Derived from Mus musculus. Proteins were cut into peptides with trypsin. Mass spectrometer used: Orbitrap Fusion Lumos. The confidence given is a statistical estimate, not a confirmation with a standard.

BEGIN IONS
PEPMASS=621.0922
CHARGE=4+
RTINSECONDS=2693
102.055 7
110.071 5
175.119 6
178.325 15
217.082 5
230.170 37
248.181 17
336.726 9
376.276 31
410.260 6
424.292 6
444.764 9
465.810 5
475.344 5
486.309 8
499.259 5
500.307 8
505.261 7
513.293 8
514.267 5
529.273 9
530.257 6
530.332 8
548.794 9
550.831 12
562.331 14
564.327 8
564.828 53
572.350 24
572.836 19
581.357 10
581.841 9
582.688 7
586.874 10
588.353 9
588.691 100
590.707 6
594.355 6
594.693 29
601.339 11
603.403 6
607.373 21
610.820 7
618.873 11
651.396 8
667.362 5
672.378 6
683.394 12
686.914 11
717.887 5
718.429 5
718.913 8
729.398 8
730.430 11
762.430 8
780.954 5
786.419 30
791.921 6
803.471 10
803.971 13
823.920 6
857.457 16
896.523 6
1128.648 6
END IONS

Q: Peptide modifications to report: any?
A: Yes. Reportable: a TMT 6/10/11-plex tag on the N-terminus, deamidation on Q11, oxidation on M14, a TMT 6/10/11-plex tag on K16 and a TMT 6/10/11-plex tag on K17.

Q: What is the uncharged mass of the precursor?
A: 2480.340 Da, i.e. (m/z − 1.00728) × 4.

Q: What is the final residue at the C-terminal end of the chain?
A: The residue is lysine (K).

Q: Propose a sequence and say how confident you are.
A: [+229.1629]-LEEAGGATSAQ[+0.9840]IEM[+15.9949]NK[+229.1629]K[+229.1629] [98%]

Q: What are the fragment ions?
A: 376.276 y1 | 424.292 y3^2+ | 562.331 y5^2+ | 618.873 y6^2+ | 683.394 y7^2+ | 718.913 y8^2+ | 762.430 y9^2+ | 601.339 b3 | 672.378 b4 | 729.398 b5 | 786.419 b6 | 857.457 b7 | 530.332 y5-CH4SO^2+ | 586.874 y6-CH4SO^2+ | 651.396 y7-CH4SO^2+ | 686.914 y8-CH4SO^2+ | 730.430 y9-CH4SO^2+ | 102.055 Imm-E | 230.170 cleaved tag

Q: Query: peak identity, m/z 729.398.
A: What appears at m/z 729.398 is b5, namely the first 5 residues (LEEAG), charge 1+.

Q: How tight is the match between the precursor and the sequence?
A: The theoretical m/z is 621.0923, which gives an error of -0.2 ppm.

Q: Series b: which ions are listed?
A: b3, b4, b5, b6 and b7.

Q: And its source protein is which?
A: Myosin-2 (Myh2, G3UW82), residues 1157 to 1173; number of other genes with the same peptide: 2.